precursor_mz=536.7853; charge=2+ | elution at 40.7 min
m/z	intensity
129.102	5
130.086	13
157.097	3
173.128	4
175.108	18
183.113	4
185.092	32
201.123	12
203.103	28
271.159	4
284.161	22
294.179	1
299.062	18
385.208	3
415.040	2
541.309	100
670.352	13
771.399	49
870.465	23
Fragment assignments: y5 541.309, y5^2 271.159, y6 +E 670.352, y7 +T 771.399, y8 +V 870.465, b2 +TT 203.103, b2-18 185.092, b3-18 284.161, b4-18 385.208, a2 175.108, internal-TV-28 173.128, internal-TV-18 183.113, internal-TV 201.123
Peptide matches:
1. TTVTEPAPTR (fairly confident)
Modified residues: none
Molecular formula: C45H77N13O17
Monoisotopic mass: 1071.5560 Da
Error: +0.0 ppm
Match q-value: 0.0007
Protein match: 3-phosphoshikimate 1-carboxyvinyltransferase (aroA, Q88M05)
Residues: 496-505
Organism: Pseudomonas putida
Measured neutral mass: 1071.556 Da

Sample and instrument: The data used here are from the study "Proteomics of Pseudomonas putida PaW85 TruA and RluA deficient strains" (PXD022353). Species of origin: Pseudomonas putida KT2440. Sample conditions: strain: PaW85 (KT2440 isogenic); material: whole cells; genotype: truA deletion; medium: M9 glucose + casamino acids; time: mid-log phase. The enzyme used for digestion was trypsin. Mass spectrometer used: LTQ Orbitrap XL.